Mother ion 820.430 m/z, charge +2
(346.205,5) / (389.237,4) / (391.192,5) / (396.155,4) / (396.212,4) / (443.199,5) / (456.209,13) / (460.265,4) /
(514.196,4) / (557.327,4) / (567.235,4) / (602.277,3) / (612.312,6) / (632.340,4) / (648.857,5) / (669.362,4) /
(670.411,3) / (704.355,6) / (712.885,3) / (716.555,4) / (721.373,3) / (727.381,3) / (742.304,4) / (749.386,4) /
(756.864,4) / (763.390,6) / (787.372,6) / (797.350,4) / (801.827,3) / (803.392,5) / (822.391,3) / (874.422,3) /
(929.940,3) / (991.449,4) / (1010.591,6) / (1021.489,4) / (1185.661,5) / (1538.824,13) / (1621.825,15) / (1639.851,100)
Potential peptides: {"TPEQSSPDKLPALEK": 0.99}
Modified residues: none; Formula: C71H118N18O26; Matched intensity: 50%; Backbone bonds with an ion: 7 of 14; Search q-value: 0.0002; Protein's organism: Mus musculus; Order taken from the database: E3-Q4, P7-K9, P11-A12, L13-K15
Assignments: {"389.237": "y3", "456.209": "b4", "557.327": "y5", "670.411": "y6", "721.373": "y13²⁺", "1010.591": "y9", "1538.824": "y14", "1639.851": "precursor"}

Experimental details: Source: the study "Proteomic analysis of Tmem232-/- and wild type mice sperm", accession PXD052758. In terms of species, the sample is from Mus musculus. Sample conditions: material: sperm from caudal epididymis; time: 8 weeks old; multiplexed genotypes: Tmem232 knockout and wild type. The protease here was trypsin. The data come from timsTOF Pro. Where isotope peaks gave a fragment's charge, it was converted to its singly charged m/z.